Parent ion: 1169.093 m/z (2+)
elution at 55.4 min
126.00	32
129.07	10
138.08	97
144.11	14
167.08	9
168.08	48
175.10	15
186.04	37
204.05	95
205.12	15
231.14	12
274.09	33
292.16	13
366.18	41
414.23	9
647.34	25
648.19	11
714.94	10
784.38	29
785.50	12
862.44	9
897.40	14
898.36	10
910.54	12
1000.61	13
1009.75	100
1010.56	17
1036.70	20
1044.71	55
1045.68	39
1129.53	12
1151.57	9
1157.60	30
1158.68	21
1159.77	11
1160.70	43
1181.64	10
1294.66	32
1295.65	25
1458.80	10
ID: FTAPTSQFYHLFLHGNSLTR [0.90]
Modifications: none; Formula: C109H157N29O29; Monoisotopic mass: 2336.1702 Da; Explained intensity: 44%; Bond coverage: 9 of 19; Species: Homo sapiens; Observed mass: 2336.171 Da; Residues the ladder does not order: F1-A3, P4-T5, S6-Y9, G15-T19
Annotated peaks:
1009.75 → y17^2
1044.71 → y9
1045.68 → y9 isotope
1294.66 → y11
1157.60 → y10
784.38 → y7
1295.65 → y11 isotope
647.34 → y6
1158.68 → y10 isotope
175.10 → y1
897.40 → y8
292.16 → a3
1000.61 → y17-H2O^2
785.50 → y7 isotope
910.54 → y15^2
231.14 → b2-H2O
648.19 → y6 isotope
862.44 → b8-H2O

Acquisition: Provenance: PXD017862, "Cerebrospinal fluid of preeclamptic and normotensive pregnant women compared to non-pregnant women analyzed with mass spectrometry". Material from Homo sapiens was analysed. Experimental condition: material: cerebrospinal fluid; clinical group: non-pregnant. Protease for the digest: trypsin. Instrument and fragmentation method: Orbitrap Fusion Lumos, HCD. Fragment tolerance: 0.5 m/z.